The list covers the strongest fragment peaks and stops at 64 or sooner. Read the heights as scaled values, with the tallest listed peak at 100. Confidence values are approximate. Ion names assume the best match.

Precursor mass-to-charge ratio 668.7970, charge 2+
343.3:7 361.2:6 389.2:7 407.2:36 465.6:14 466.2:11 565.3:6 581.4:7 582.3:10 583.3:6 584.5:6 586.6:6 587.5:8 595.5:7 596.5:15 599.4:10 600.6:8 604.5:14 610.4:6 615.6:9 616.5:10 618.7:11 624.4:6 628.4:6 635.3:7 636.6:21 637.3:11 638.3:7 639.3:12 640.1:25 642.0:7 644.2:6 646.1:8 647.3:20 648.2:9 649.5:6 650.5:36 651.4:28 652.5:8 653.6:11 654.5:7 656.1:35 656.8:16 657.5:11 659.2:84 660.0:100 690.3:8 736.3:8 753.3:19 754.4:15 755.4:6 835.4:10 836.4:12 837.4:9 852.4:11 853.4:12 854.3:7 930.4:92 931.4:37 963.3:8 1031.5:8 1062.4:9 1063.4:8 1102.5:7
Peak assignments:
647.3: y5
930.4: y8
1102.5: y10
595.5: y11(2+)
407.2: b4
690.3: b7
963.3: b9
1062.4: b10
660.0: p-H2O(2+)
648.2: y5 isotope
931.4: y8 isotope
Possible sequences:
#1 M(ox)SGDPGEC(cam)IVQK - very strong
Modified residues: oxidation on M1 and carbamidomethylation on C8 | Molecular formula: C53H89N15O21S2 | Mass error: -0.3 ppm | Share of listed intensity explained: 33% | Cleavages seen: 6 of 11 | Observed mass: 1335.579 Da

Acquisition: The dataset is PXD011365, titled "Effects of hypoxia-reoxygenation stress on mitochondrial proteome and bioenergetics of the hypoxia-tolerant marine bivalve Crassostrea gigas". The sample was taken from Magallana gigas. Sample details: material: gill mitochondria; extract: phosphoprotein-enriched mitochondrial proteins. The proteins had been digested by trypsin. Fragments were measured at unit resolution, so match them within 0.5 m/z.